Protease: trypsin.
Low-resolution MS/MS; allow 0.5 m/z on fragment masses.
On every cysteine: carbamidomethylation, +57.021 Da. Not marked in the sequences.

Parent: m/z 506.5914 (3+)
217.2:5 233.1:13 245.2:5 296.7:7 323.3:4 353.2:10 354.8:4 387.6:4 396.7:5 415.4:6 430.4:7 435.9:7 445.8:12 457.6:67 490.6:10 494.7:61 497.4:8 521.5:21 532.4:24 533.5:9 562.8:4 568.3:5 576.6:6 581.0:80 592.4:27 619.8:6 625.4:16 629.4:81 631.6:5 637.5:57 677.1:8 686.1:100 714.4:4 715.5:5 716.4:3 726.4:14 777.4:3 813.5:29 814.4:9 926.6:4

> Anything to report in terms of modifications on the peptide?
No, none.

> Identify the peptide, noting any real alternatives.
1. FPIPHISTGDMFR, firm, 99%

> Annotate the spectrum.
m/z 217.2: a2
m/z 245.2: b2
m/z 296.7: b5^2
m/z 353.2: b6^2
m/z 354.8: y6-H2O^2
m/z 396.7: b7^2
m/z 457.6: y12^3
m/z 532.4: y9^2
m/z 568.3: y4
m/z 581.0: y10^2
m/z 592.4: b5
m/z 625.4: y5
m/z 637.5: y11^2
m/z 677.1: y12-H2O^2
m/z 686.1: y12^2
m/z 726.4: y6
m/z 813.5: y7
m/z 814.4: y7 iso1
m/z 926.6: y8

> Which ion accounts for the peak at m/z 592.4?
m/z 592.4, ion b5, the first 5 residues (FPIPH), charge 1+.

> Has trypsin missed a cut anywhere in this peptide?
The peptide contains none.

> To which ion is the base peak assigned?
The annotation at m/z 686.1 is y12^2, which stands for the last 12 residues (PIPHISTGDMFR), charge 2+.